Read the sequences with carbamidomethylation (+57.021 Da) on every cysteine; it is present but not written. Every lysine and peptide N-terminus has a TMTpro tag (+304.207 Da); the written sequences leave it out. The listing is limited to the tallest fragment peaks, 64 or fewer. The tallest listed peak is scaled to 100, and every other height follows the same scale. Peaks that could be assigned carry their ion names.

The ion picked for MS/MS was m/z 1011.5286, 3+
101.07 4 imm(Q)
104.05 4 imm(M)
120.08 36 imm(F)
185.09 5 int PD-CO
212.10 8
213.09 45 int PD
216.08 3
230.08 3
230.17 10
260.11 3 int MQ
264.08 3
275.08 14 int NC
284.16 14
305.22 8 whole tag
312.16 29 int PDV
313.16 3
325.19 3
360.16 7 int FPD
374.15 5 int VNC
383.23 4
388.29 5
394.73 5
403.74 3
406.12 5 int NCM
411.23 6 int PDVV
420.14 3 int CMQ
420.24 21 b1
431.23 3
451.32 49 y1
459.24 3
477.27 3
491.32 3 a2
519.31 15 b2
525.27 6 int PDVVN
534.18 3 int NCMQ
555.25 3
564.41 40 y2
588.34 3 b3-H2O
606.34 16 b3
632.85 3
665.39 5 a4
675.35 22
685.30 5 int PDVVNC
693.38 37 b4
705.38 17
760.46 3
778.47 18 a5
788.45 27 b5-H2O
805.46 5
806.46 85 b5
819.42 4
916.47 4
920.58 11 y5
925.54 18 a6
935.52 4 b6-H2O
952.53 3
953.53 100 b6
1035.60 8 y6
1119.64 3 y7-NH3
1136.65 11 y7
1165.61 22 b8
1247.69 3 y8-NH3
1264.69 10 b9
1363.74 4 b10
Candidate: DVSSLFPDVVNCMQTDNLELK
Posterior probability: 99%
PTMs: only the fixed ones
Elemental formula: C119[13C]14H216N28[15N]4O43S2
Backbone bonds with an ion: 14 of 20
Order not fixed by the main ion series: P7-D8, N11-Q14, N17-E19

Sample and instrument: This sample is of Mus musculus origin. Recorded for this sample: material: medial prefrontal cortex. The protease used was trypsin. Instrument used: Orbitrap Fusion Lumos.